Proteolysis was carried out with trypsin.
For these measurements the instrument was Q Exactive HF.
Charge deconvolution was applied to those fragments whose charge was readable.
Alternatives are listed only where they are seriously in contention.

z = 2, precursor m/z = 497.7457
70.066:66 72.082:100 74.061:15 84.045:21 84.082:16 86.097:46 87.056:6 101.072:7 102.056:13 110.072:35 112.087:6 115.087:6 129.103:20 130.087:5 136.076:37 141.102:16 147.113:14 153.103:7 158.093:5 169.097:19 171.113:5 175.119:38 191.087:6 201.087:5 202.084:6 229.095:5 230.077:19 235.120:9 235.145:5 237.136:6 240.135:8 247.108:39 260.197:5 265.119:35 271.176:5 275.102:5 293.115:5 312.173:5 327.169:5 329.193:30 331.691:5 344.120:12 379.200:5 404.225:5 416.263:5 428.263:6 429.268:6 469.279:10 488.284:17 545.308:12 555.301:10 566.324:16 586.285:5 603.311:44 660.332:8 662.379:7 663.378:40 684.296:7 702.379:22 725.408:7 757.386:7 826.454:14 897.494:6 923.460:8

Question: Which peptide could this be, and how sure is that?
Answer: EYVDNNLK
Posterior probability: 99%

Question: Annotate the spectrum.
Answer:
mz,ion
72.08,imm(V)
84.05,imm(E-H2O)
84.08,imm(K-NH3)
86.10,imm(L/I)
87.06,imm(N)
102.06,a1
129.10,y1-H2O
130.09,y1-NH3
136.08,imm(Y)
147.11,y1
260.20,y2
265.12,a2
275.10,b2-H2O
293.12,b2
344.12,int DNN
488.28,y4
586.29,y5-NH3
603.31,y5
702.38,y6